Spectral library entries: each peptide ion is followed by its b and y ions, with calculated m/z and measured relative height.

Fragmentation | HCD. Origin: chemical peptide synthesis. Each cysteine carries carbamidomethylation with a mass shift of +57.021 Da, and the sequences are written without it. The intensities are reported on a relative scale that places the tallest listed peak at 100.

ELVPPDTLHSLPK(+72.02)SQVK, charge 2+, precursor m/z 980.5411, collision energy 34
147.113 13 y1
243.134 42 b2
246.181 8 y2
342.202 4 b3
374.240 3 y3
439.255 2 b4
461.272 12 y4
548.311 3 y9^2+
655.377 2 y11^2+
661.388 2 y5
712.891 2 y12^2+
758.441 44 y6
761.417 12 y13^2+
809.944 100 y14^2+
859.478 5 y15^2+
871.525 9 y7
958.557 18 y8
1002.525 2 b9
1095.616 18 y9
1208.700 4 y10
1309.747 5 y11
1424.774 4 y12
1521.827 12 y13
1618.880 20 y14

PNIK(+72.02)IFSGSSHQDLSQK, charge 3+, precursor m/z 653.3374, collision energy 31
138.089 1 y2^2+
147.113 38 y1
212.103 100 b2
275.171 9 y2
319.697 3 b5^2+
325.187 29 b3
362.203 16 y3
428.220 23 y7^2+
436.747 3 b7^2+
471.736 2 y8^2+
475.287 11 y4
515.252 8 y9^2+
525.303 22 b4
543.762 9 y10^2+
587.278 19 y11^2+
590.314 18 y5
620.820 4 b11^2+
638.387 26 b5
660.813 43 y12^2+
684.849 4 b12^2+
717.355 25 y13^2+
718.373 20 y6
742.362 15 b13^2+
785.456 4 b6
798.904 3 b14^2+
817.413 20 y14^2+
842.420 1 b15^2+
855.432 7 y7
872.488 4 b7
873.955 8 y15^2+
929.509 1 b8
930.976 3 y16^2+
942.464 10 y8
1016.541 1 b9
1029.496 8 y9
1086.517 11 y10
1103.573 2 b10
1173.549 16 y11
1320.618 18 y12
1433.702 8 y13
1683.834 1 b15

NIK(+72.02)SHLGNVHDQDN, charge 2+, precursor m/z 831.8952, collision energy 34
133.061 26 y1
228.134 50 b2
248.088 21 y2
376.146 11 y3
428.250 97 b3
491.173 17 y4
515.282 17 b4
574.758 6 y10^2+
586.812 8 b10^2+
628.232 100 y5
644.326 22 b11^2+
652.341 33 b5
708.355 8 b12^2+
718.332 17 y12^2+
727.301 16 y6
765.425 48 b6
765.868 24 b13^2+
822.447 17 b7
841.344 13 y7
898.365 71 y8
936.490 35 b8
1011.449 43 y9
1035.558 59 b9
1148.508 44 y10
1172.617 15 b10
1235.540 63 y11
1287.644 18 b11
1435.656 29 y12

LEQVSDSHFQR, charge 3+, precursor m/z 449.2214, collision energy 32
175.119 17 y1
225.627 1 y3^2+
243.134 19 b2
294.156 7 y4^2+
303.178 10 y2
337.672 18 y5^2+
371.193 6 b3
395.186 10 y6^2+
438.702 28 y7^2+
450.246 100 y3
470.261 1 b4
488.236 18 y8^2+
522.243 1 b9^2+
552.265 8 y9^2+
587.305 11 y4
616.786 8 y10^2+
672.320 1 b6
674.337 11 y5
759.352 1 b7
789.364 7 y6
876.396 27 y7
975.464 5 y8
1103.523 1 y9

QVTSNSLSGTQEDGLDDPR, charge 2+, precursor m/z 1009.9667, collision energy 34
175.119 10 y1
228.134 6 b2
272.172 100 y2
387.199 2 y3
672.331 9 y6
1202.528 4 y11
1289.560 7 y12
1402.645 2 y13

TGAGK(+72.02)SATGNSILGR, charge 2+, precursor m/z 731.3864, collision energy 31
159.076 17 b2
175.119 24 y1
230.114 18 b3
232.140 37 y2
287.135 8 b4
345.224 15 y3
409.230 4 y8^2+
458.309 5 y4
487.251 15 b5
502.736 1 b11^2+
545.341 5 y5
574.283 4 b6
588.323 1 y11^2+
616.833 1 y12^2+
645.320 2 b7
652.352 1 y13^2+
659.383 5 y6
680.863 2 y14^2+
716.405 34 y7
746.368 2 b8
803.389 2 b9
817.453 47 y8
888.490 50 y9
975.522 100 y10
1004.464 10 b11
1117.548 2 b12
1175.638 5 y11
1230.632 1 b13
1232.659 10 y12
1303.696 1 y13
1360.718 1 y14

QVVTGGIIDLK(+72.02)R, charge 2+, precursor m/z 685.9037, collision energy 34
175.119 29 y1
228.134 10 b2
327.203 12 b3
603.346 17 y4
716.430 27 y5
829.514 100 y6
1044.605 4 y9

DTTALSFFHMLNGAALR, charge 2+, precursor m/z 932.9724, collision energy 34
175.119 22 y1
217.082 12 b2
288.203 4 y2
318.130 19 b3
359.240 6 y3
389.167 33 b4
430.277 3 y4
487.299 14 y5
491.766 19 y9^2+
502.251 10 b5
565.300 7 y10^2+
589.283 8 b6
601.342 21 y6
638.835 7 y11^2+
682.351 12 y12^2+
714.426 41 y7
718.337 8 b13^2+
736.351 3 b7
738.893 8 y13^2+
774.411 7 y14^2+
824.935 6 y15^2+
845.466 67 y8
982.525 91 y9
1020.479 9 b9
1129.594 75 y10
1151.519 5 b10
1264.603 3 b11
1276.662 53 y11
1363.694 100 y12
1476.778 32 y13
1547.815 9 y14
1577.742 2 b15
1648.863 3 y15

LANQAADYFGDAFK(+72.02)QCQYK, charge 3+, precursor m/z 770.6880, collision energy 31
147.113 100 y1
185.128 23 b2
299.171 4 b3
310.176 20 y2
427.230 18 b4
438.235 10 y3
463.724 6 y6^2+
498.267 16 b5
537.258 2 y7^2+
684.331 11 b7
813.867 2 y12^2+
847.394 10 b8
906.898 2 y14^2+
926.440 4 y6
994.463 21 b9
1166.511 9 b11
1316.594 14 y10
1384.617 4 b13

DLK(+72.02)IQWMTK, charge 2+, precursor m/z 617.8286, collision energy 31
147.113 42 y1
229.118 36 b2
248.160 48 y2
283.144 5 y4^2+
379.201 33 y3
429.234 87 b3
494.252 1 b7^2+
503.773 11 y7^2+
542.318 4 b4
565.280 62 y4
693.339 49 y5
806.423 100 y6
856.456 3 b6
987.497 1 b7
1006.539 52 y7
1088.544 1 b8

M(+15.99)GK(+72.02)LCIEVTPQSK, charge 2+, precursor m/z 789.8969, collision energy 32
147.113 67 y1
205.064 3 b2
234.145 41 y2
362.203 5 y3
405.180 97 b3
459.256 100 y4
518.264 12 b4
560.304 30 y5
587.810 5 y10^2+
659.372 21 y6
673.328 1 b11^2+
788.415 27 y7
901.499 20 y8
1061.530 2 y9
1217.590 1 b10
1431.751 2 y12

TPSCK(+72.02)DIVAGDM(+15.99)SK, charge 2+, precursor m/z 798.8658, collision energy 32
147.113 43 y1
199.108 90 b2
234.145 32 y2
286.140 24 b3
381.180 32 y3
496.207 15 y4
551.266 1 b10^2+
553.229 71 y5
576.284 1 y10^2+
608.779 1 b11^2+
624.266 100 y6
646.286 10 b5
699.816 1 y12^2+
723.334 69 y7
748.342 1 y13^2+
836.418 26 y8
951.445 57 y9
1101.525 7 b10
1151.561 41 y10

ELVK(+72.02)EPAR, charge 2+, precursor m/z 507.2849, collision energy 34
175.119 26 y1
243.134 26 b2
246.156 2 y2
336.687 11 y5^2+
342.202 1 b3
343.209 69 y3
386.222 11 y6^2+
442.764 1 y7^2+
472.251 55 y4
672.367 100 y5
771.436 57 y6
884.520 2 y7